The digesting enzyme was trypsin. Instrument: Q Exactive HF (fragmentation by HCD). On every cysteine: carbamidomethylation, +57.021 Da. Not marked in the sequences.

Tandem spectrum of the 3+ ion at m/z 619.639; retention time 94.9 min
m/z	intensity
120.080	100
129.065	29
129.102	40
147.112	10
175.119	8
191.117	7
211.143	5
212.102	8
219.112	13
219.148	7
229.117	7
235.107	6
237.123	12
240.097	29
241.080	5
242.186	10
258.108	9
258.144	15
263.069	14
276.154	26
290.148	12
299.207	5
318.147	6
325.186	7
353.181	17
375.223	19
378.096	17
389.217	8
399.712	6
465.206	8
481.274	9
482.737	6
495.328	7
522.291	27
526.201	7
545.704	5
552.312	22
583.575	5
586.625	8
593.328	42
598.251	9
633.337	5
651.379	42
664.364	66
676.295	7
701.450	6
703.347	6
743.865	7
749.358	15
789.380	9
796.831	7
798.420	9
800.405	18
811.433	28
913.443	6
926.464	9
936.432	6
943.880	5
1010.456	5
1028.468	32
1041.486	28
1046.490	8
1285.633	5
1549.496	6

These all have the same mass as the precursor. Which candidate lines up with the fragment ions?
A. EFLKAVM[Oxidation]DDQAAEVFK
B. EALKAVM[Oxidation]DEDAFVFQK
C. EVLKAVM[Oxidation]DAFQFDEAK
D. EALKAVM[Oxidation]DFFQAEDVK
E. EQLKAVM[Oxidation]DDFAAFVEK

Pick E, EQLKAVM[Oxidation]DDFAAFVEK. Totals of matched b and y ions: 4 for A, 1 for B, 2 for C, 1 for D and 13 for E.

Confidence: firm, 99%
Assigned peaks: imm(F) 120.080, y(1)-H2O 129.102, y(1) 147.112, FA-CO internal 191.117, FA internal 219.112, VE internal 229.117, b(2)-H2O 240.097, b(2)-NH3 241.080, LK internal 242.186, b(2) 258.108, y(2)-H2O 258.144, M[Oxidation]D internal 263.069, y(2) 276.154, FAA internal 290.148, KAV internal 299.207, AVM[Oxidation] internal 318.147, b(3)-H2O 353.181, y(3) 375.223, M[Oxidation]DD internal 378.096, AAFV internal 389.217, b(7)-H2O 2+ 399.712, b(4)-H2O 481.274, y(4) 522.291, b(5)-H2O 552.312, y(5) 593.328, b(6)-H2O 651.379, y(6) 664.364, y(13) 2+ 743.865, b(7)-H2O 798.420, y(14) 2+ 800.405, y(7) 811.433, b(8)-H2O 913.443, y(8) 926.464, b(9)-H2O 1028.468, y(9) 1041.486, b(9) 1046.490